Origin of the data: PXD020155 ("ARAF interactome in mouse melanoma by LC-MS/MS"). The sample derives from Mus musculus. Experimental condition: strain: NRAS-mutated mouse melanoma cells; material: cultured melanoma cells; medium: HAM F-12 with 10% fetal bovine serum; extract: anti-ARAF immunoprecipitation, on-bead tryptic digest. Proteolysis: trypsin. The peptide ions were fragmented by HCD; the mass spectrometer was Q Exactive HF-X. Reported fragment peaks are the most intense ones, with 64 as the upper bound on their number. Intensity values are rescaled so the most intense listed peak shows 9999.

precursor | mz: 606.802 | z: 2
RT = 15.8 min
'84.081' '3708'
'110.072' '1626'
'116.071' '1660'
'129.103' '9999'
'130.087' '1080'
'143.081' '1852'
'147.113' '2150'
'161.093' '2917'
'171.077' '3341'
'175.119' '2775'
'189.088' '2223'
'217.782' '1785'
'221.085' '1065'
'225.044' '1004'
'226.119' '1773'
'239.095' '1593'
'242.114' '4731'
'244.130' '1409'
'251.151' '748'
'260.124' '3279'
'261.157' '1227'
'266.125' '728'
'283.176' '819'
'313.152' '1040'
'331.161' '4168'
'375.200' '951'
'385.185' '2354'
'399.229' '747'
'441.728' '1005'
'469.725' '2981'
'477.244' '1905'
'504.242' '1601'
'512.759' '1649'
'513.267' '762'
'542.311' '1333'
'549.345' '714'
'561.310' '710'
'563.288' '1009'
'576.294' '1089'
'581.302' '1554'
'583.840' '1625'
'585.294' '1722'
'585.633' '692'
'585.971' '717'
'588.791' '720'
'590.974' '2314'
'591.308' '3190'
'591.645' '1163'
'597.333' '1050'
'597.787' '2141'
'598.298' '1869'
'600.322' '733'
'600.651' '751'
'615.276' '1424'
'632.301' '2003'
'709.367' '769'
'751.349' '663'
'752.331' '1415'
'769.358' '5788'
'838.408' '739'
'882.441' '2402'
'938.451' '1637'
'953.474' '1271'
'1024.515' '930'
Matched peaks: 147.11 -> y1 +K; 261.16 -> y2 +N; 375.20 -> y3 +N; 504.24 -> y4 +E; 632.30 -> y5 +Q; 769.36 -> y6 +H; 385.19 -> y6 2+; 882.44 -> y7 +L; 441.73 -> y7 2+; 953.47 -> y8 +A; 477.24 -> y8 2+; 1024.52 -> y9 +A; 512.76 -> y9 2+; 563.29 -> y10 2+ +T; 189.09 -> b2 +ST; 260.12 -> b3 +A; 331.16 -> b4 +A; 581.30 -> b6 +LH; 709.37 -> b7 +Q; 838.41 -> b8 +E; 129.10 -> y1-H2O; 130.09 -> y1-NH3; 244.13 -> y2-NH3; 615.28 -> y5-NH3; 751.35 -> y6-H2O; 752.33 -> y6-NH3; 171.08 -> b2-H2O; 242.11 -> b3-H2O; 313.15 -> b4-H2O; 161.09 -> a2; 598.30 -> precursor-NH3 2+; 143.08 -> int. AA; 251.15 -> int. LH; 266.13 -> int. HQ; 84.08 -> imm K-NH3; 110.07 -> imm H
Best match: STAALHQENNK - 0.99
PTMs: none | Molecular formula: C49H81N17O19 | Cleavages seen: 10 of 10 | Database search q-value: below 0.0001 | Organism: Mus musculus | Observed mass: 1211.589 Da